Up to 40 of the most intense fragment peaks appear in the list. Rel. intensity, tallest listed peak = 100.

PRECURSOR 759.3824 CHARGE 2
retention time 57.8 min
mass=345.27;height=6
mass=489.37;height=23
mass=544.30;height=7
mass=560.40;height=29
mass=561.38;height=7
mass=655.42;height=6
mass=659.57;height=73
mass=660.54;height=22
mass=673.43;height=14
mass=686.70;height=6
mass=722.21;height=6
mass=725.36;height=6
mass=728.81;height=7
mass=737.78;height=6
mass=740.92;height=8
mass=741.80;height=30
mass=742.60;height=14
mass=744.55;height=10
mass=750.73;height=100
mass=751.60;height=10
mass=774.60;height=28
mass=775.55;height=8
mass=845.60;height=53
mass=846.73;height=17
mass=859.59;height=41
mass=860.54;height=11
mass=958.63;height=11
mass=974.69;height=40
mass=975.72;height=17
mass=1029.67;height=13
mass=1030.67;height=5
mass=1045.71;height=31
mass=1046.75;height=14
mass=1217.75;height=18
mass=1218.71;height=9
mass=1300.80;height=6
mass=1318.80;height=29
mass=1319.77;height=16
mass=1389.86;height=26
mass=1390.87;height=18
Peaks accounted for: y_4 (489.37), y_5 (560.40), y_6 (659.57), y_7 (774.60), y_8 (845.60), y_9 (974.69), y_10 (1045.71), y_11 (1217.75), y_12 (1318.80), y_13 (1389.86), b_5 (544.30), b_6 (673.43), b_7 (744.55), b_8 (859.59), b_9 (958.63), b_10 (1029.67), y_12-H2O (1300.80), y_13-H2O++ (686.70), b_6-H2O (655.42), p-H2O++ (750.73), y_5 iso1 (561.38), y_6 iso1 (660.54), y_7 iso1 (775.55), y_8 iso1 (846.73), b_8 iso1 (860.54), y_9 iso1 (975.72), b_10 iso1 (1030.67), y_10 iso1 (1046.75), y_11 iso1 (1218.71), y_12 iso1 (1319.77), y_13 iso1 (1390.87)
Putative peptide: KATD[+57.0215]AEADVASLNR
Certainty: probable
PTMs: carbamidomethylation on D4 | Chemical formula: C61H104N20O25 | Calculated mass: 1516.7481 Da | Error: +1.4 ppm | Backbone bonds with an ion: 10 of 13 | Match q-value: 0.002 | Measured neutral mass: 1516.750 Da | Stretches of unproven order: S11-R14

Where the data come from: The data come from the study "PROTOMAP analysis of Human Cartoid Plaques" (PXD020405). The material is from Homo sapiens. Recorded for this sample: material: carotid atherosclerotic plaque tissue; clinical group: carotid atherosclerosis; method: SDS-PAGE in-gel tryptic digest, label-free LC-MS/MS; fraction: gel band 14. Protease: trypsin. Which fragmentation method? CID. Fragment m/z values are accurate only to about 0.5.